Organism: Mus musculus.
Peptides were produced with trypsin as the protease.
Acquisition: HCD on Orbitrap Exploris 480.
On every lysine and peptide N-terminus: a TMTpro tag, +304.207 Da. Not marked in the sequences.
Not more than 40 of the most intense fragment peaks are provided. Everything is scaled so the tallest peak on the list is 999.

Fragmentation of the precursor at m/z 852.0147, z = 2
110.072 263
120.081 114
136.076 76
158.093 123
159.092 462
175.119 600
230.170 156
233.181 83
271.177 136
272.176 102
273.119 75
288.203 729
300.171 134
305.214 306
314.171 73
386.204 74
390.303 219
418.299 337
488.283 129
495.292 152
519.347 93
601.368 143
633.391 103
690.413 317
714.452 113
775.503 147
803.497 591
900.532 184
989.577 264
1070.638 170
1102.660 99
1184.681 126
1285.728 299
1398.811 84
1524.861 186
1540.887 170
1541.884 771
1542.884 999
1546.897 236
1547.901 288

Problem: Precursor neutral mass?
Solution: 1702.015 Da, found by subtracting 1.00728 from the m/z and multiplying the difference by 2.

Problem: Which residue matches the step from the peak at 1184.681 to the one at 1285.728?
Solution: The difference is 101.047, which corresponds to threonine (T), residue mass 101.048.

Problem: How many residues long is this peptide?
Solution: It has 12 residues.

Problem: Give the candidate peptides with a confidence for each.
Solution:
#1 LTNGIWILAELR [very strong, 99%]

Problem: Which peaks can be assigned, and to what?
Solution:
175.119: y1
288.203: y2
488.283: y4
601.368: y5
714.452: y6
900.532: y7
1070.638: y9
1184.681: y10
1285.728: y11
418.299: b1
519.347: b2
633.391: b3
690.413: b4
803.497: b5
989.577: b6
1102.660: b7
158.093: y1-NH3
271.177: y2-NH3
390.303: a1
775.503: a5
272.176: IW-CO internal
273.119: TNG internal
300.171: IW internal
314.171: LAE internal
386.204: TNGI internal
159.092: imm. W
305.214: cleaved tag

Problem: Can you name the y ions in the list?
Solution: y1, y2, y4, y5, y6, y7, y9, y10 and y11.

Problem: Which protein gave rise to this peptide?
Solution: AP-2 complex subunit beta (Ap2b1, Q9DBG3), residues 893 to 904.

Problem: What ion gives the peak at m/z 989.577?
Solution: The signal at m/z 989.577 is annotated b6: the first 6 residues (LTNGIW), charge 1+.